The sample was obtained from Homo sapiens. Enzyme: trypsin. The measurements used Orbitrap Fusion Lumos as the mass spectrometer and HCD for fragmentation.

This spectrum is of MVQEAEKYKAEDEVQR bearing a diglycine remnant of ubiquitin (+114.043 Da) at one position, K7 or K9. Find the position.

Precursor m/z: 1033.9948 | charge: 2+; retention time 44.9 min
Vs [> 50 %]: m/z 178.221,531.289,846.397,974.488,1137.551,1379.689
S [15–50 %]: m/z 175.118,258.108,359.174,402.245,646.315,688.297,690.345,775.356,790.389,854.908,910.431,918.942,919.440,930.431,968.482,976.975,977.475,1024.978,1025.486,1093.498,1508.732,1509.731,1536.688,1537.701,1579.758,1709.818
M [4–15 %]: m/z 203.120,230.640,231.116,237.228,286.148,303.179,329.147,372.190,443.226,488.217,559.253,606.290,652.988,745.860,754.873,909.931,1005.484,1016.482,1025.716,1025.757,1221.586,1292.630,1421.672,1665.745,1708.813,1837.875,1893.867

Localization to K7 is in line with b(7) at 930.431, y(8) at 974.488 and y(9) at 1137.551; localization to K9 is not. The modification is placed on K7, which gives MVQEAEK[GG]YKAEDEVQR.

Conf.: almost certain
Fragment annotation: {"175.12": "y(1)", "203.12": "a(2)", "231.12": "b(2)", "258.11": "int(QE)", "286.15": "y(2)-NH3", "303.18": "y(2)", "329.15": "int(QEA)", "359.17": "b(3)", "372.19": "int(EK[GG])", "402.25": "y(3)", "443.23": "int(AEK[GG])", "488.22": "b(4)", "531.29": "y(4)", "559.25": "b(5)", "606.29": "int(AEK[GG]Y)", "646.32": "y(5)", "688.30": "b(6)", "690.35": "y(10)++", "745.86": "y(11)-H2O++", "754.87": "y(11)++", "775.36": "y(6)", "790.39": "y(12)++", "846.40": "y(7)", "854.91": "y(13)++", "909.93": "y(14)-H2O++", "910.43": "y(14)-NH3++", "918.94": "y(14)++", "919.44": "y(14)++ isotope", "930.43": "b(7)", "974.49": "y(8)", "1025.49": "parent-NH3++", "1093.50": "b(8)", "1137.55": "y(9)", "1221.59": "b(9)", "1292.63": "b(10)", "1379.69": "y(10)", "1421.67": "b(11)", "1508.73": "y(11)", "1509.73": "y(11) isotope", "1536.69": "b(12)", "1537.70": "b(12) isotope", "1579.76": "y(12)", "1665.75": "b(13)", "1708.81": "y(13)", "1709.82": "y(13) isotope"}